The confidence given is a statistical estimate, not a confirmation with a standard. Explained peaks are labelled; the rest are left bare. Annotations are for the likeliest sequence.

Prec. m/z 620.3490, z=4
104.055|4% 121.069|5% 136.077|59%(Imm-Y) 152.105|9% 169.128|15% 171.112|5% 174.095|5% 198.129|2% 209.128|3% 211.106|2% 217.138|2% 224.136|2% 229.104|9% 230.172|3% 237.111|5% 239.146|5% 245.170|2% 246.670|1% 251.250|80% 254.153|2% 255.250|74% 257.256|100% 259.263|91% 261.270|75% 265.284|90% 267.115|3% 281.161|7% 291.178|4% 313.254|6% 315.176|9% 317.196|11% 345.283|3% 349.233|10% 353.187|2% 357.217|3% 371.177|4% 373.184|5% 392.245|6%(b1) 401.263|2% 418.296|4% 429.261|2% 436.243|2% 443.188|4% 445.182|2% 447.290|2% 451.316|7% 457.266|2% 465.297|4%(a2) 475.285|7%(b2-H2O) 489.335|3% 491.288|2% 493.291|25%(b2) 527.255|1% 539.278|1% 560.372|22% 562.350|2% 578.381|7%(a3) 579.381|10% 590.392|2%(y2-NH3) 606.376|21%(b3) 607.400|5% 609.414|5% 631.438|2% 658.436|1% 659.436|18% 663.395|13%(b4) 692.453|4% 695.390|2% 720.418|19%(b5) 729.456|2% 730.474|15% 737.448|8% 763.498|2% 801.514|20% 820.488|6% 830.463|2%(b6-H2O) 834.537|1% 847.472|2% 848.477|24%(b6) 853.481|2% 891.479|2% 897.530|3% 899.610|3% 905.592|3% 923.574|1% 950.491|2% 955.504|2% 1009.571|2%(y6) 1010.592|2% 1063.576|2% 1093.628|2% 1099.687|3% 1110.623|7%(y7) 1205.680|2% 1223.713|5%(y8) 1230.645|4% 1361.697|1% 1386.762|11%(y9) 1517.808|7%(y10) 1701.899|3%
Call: (tmtpro)-STIGGQIMYLTGMVDK(tmtpro)R
P(correct): 0.99
PTMs: a TMTpro tag on the N-terminus and a TMTpro tag on K16
Elemental formula: C96[13C]14H186N24[15N]4O31S2
Precursor error: +1.5 ppm
Share of listed intensity explained: 21%
Cleavages seen: 11 of 16
Precursor neutral mass: 2477.367 Da

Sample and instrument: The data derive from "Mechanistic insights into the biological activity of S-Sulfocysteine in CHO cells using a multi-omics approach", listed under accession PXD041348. The sample under study is from Cricetulus griseus. Recorded for this sample: run type: fraction series; strain: CHO-K1 GS; material: cells; extract: tryptic peptides, high pH reversed-phase fraction; fraction: fraction 4. Proteins were digested with trypsin. The mass spectrometer used for acquisition was timsTOF Pro.